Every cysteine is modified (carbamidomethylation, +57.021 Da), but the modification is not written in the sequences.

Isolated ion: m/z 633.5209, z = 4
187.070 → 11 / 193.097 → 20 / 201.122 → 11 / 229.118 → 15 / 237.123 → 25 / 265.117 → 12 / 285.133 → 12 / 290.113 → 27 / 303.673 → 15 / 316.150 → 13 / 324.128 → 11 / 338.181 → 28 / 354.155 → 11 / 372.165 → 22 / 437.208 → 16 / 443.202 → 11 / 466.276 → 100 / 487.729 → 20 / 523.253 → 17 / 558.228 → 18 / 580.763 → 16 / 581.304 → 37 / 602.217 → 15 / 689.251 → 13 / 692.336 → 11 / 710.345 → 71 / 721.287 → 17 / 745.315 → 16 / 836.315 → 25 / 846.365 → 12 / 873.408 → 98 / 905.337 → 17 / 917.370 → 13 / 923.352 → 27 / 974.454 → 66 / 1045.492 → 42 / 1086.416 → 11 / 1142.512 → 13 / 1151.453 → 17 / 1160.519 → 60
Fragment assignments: 466.28 = y3 | 581.30 = y4 | 710.35 = y5 | 873.41 = y6 | 437.21 = y6++ | 974.45 = y7 | 487.73 = y7++ | 1045.49 = y8 | 523.25 = y8++ | 1160.52 = y9 | 580.76 = y9++ | 692.34 = y5-H2O | 1142.51 = y9-H2O | 187.07 = internal-AD | 201.12 = internal-SL | 229.12 = internal-LD | 237.12 = internal-TY-CO | 265.12 = internal-TY | 285.13 = internal-FH | 316.15 = internal-DSL | 324.13 = internal-HAD | 354.16 = internal-SFH-H2O | 372.17 = internal-SFH | 443.20 = internal-SFHA
Call: DGYSFHADYDSLDATYEDYRK
Posterior probability: 90%
Lower-ranked matches: none found
PTMs: none
Share of listed intensity explained: 71%
Bond coverage: 7 of 20
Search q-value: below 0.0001
Protein match: Proline--tRNA ligase (proS, Q8DSJ9)
Position in protein: 159-179
Stretches of unproven order: D1-L12, Y19-K21

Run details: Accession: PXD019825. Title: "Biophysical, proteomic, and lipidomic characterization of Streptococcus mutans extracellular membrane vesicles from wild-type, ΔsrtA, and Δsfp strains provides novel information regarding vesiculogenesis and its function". The specimen is from Streptococcus mutans serotype C. The sample: material: cytoplasmic membrane; medium: Terleckyj defined medium; genotype: wild type. Proteolytic enzyme: trypsin. Source instrument: Q Exactive HF.